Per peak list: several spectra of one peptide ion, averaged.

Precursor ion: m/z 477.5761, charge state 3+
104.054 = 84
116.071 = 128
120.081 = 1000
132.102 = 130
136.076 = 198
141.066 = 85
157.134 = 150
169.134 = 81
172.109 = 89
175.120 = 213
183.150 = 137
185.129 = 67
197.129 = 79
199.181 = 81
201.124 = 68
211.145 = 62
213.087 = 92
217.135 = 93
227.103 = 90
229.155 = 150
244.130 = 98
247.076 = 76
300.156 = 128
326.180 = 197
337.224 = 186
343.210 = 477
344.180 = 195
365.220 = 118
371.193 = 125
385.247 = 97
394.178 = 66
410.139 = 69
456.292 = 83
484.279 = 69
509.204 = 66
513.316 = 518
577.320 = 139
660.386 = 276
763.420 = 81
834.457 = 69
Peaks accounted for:
| m/z | ion |
|---|---|
| 175.120 | y1 +R |
| 343.210 | y3 +PA |
| 172.109 | y3(2+) |
| 456.292 | y4 +L |
| 513.316 | y5 +G |
| 660.386 | y6 +F |
| 247.076 | b2 +MD |
| 410.139 | b3 +Y |
| 326.180 | y3-NH3 |
| 183.150 | LP-CO internal |
| 211.145 | LP internal |
| 104.054 | M immonium |
| 120.081 | F immonium |
| 136.076 | Y immonium |
Top candidate: MDYFTLFGLPAR (confidence 99%)
Mods: none; Molecular formula: C68H99N15O17S; Calculated monoisotopic mass: 1429.7064 Da; Explained intensity: 56%; Cleavages seen: 7 of 11; Order not shown by the fragments: M1-D2, F4-L6, P10-A11

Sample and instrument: Derived from Escherichia coli. Fragmented using HCD.